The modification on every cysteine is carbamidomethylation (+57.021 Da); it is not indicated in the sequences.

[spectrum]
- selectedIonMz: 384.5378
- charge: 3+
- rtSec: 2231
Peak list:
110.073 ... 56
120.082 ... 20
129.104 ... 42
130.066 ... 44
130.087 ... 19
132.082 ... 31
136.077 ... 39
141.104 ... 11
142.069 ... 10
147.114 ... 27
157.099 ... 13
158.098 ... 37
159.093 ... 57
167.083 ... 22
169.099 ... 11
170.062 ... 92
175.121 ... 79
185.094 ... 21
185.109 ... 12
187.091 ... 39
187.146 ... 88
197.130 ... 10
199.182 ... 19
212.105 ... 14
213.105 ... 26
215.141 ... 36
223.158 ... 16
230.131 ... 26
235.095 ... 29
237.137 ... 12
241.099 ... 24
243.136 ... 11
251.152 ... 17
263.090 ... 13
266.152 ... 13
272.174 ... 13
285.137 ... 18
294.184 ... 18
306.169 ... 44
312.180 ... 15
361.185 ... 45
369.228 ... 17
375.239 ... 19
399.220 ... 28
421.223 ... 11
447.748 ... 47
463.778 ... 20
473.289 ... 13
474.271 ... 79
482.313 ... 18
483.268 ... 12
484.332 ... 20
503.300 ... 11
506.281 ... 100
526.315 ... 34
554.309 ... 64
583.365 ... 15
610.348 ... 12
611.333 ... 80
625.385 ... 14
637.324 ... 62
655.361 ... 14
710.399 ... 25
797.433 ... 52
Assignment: WAPSVHIGQ(deam)R (confidence 99%)
Modifications: deamidation on Q9
Monoisotopic mass: 1150.5883 Da
Error: +2.8 ppm
Matched intensity: 33%
Species: Homo sapiens
Peak annotations:
110.07,immonium H
159.09,immonium W
175.12,y1
230.13,a2
306.17,y5 2+
361.19,y3
399.22,y7 2+
421.22,internal PSVH
447.75,y8 2+
474.27,y4
483.27,y9 2+
611.33,y5
710.40,y6
797.43,y7

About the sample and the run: Taxon: Homo sapiens. Fragmentation was carried out by HCD.